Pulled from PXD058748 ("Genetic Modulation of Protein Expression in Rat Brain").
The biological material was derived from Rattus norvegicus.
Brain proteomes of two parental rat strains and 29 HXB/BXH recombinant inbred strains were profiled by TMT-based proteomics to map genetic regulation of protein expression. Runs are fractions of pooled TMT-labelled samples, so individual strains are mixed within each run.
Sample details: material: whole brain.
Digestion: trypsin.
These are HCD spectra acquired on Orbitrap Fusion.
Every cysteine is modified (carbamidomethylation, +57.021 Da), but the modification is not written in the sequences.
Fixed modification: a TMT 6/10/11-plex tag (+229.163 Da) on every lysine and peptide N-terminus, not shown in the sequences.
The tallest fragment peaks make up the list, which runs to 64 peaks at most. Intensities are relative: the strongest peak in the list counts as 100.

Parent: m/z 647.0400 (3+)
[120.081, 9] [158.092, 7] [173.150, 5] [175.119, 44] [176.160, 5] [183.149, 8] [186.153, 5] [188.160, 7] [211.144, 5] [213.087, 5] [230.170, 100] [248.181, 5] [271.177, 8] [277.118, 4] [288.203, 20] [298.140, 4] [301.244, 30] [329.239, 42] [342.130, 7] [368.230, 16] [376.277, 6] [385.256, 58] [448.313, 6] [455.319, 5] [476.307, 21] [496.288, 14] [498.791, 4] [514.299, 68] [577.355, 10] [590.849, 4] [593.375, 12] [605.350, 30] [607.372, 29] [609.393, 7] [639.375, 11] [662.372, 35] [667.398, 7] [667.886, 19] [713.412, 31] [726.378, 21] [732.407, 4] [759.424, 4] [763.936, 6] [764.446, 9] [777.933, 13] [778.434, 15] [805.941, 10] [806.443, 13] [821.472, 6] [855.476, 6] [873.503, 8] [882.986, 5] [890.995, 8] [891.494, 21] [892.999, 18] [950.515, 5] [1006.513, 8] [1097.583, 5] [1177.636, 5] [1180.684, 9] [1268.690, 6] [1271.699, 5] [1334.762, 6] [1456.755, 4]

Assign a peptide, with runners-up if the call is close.
VFEGPPKPDEPLR
Reliability: 99%

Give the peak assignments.
| m/z | ion |
|---|---|
| 230.170 | intact tag |
| 514.299 | y_4 |
| 385.256 | y_3 |
| 175.119 | y_1 |
| 329.239 | b_1 |
| 662.372 | b_4 |
| 713.412 | b_9(2+) |
| 301.244 | a_1 |
| 605.350 | b_3 |
| 607.372 | b_7(2+) |
| 726.378 | y_6 |
| 476.307 | b_2 |
| 288.203 | y_2 |
| 667.886 | y_10(2+) |
| 368.230 | y_3-NH3 |
| 778.434 | b_10(2+) 13C |
| 496.288 | y_4-H2O |
| 806.443 | y_12(2+) 13C |
| 777.933 | b_10(2+) |
| 639.375 | y_9(2+) |
| 805.941 | y_12(2+) |
| 577.355 | a_3 |
| 120.081 | imm(F) |
| 1180.684 | y_8 |
| 764.446 | internal PPKPD |
| 183.149 | internal PL-CO |
| 271.177 | y_2-NH3 |
| 342.130 | internal PDE |
| 158.092 | y_1-NH3 |
| 609.393 | internal GPPK |
| 667.398 | internal PKPD |
| 1334.762 | y_10 |
| 448.313 | a_2 |
| 213.087 | internal PD |
| 455.319 | internal PK |
| 211.144 | internal PL |
| 590.849 | y_8(2+) |
| 732.407 | y_11(2+) |
| 759.424 | b_5 |
| 277.118 | internal FE |

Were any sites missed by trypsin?
Zero missed sites.

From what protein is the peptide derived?
Neutral cholesterol ester hydrolase 1 (Nceh1, B2GV54), residues 94 to 106 (other genes whose proteins hold it: 1).

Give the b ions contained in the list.
b1, b2, b3, b4, b5, b7, b9 and b10.